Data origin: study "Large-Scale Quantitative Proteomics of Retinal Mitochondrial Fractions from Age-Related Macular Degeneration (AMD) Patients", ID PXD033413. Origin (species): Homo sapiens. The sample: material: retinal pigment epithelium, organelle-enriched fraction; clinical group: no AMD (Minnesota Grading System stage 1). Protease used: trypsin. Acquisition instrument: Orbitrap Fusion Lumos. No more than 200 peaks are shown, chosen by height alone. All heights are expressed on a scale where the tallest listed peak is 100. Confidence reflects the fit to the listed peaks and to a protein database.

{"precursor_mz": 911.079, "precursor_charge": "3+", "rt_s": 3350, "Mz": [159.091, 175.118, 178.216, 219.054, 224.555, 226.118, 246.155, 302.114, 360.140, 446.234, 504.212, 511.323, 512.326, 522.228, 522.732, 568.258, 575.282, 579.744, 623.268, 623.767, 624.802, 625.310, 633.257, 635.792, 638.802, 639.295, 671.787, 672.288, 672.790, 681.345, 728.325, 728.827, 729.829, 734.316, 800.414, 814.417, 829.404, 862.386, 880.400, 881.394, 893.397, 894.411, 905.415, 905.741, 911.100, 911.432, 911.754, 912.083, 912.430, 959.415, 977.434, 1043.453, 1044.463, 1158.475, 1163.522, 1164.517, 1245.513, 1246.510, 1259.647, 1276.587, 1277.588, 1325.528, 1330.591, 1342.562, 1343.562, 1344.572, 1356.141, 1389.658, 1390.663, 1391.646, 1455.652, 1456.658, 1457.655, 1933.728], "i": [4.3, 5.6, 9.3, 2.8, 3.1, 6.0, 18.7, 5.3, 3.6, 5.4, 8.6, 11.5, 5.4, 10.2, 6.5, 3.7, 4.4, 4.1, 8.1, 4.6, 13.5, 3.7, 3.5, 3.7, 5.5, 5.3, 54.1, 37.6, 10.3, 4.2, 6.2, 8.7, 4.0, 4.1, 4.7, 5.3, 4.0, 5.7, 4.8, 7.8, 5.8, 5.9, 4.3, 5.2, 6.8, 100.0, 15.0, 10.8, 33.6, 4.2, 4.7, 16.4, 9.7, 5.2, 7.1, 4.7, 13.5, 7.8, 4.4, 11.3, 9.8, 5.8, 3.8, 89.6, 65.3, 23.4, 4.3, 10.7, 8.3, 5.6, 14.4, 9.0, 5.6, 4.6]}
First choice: MDKEETKDWILPSDYD[-18.0106]HAEAEAR, probable, 85%
Formula: C118H175N31O42S
Explained intensity: 65%
Backbone bonds with an ion: 16 of 22
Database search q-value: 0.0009
Protein's organism: Homo sapiens
Observed mass: 2730.215 Da
Order taken from the database: M1-E4, D16-A18, A20-E21
Fragment ions: 175.118 y1, 246.155 y2, 446.234 y4, 575.282 y5, 880.400 y8, 1043.453 y9, 522.228 y9 2+, 1158.475 y10, 579.744 y10 2+, 1245.513 y11, 623.268 y11 2+, 1342.562 y12, 671.787 y12 2+, 1455.652 y13, 728.325 y13 2+, 504.212 b4, 633.257 b5, 734.316 b6, 862.386 b7, 977.434 b8, 1163.522 b9, 1276.587 b10, 638.802 b10 2+, 1389.658 b11, 1325.528 y12-NH3, 959.415 b8-H2O, 905.415 prec-NH3 3+, 302.114 internal-DW, 360.140 internal-EET, 159.091 W immonium, 522.732 y9 2+ 13C, 623.767 y11 2+ 13C, 672.288 y12 2+ 13C, 672.790 y12 2+ 13C2, 728.827 y13 2+ 13C, 1044.463 y9 13C, 1164.517 b9 13C, 1246.510 y11 13C, 1277.588 b10 13C, 1343.562 y12 13C, 1344.572 y12 13C2, 1390.663 b11 13C, 1456.658 y13 13C, 1457.655 y13 13C2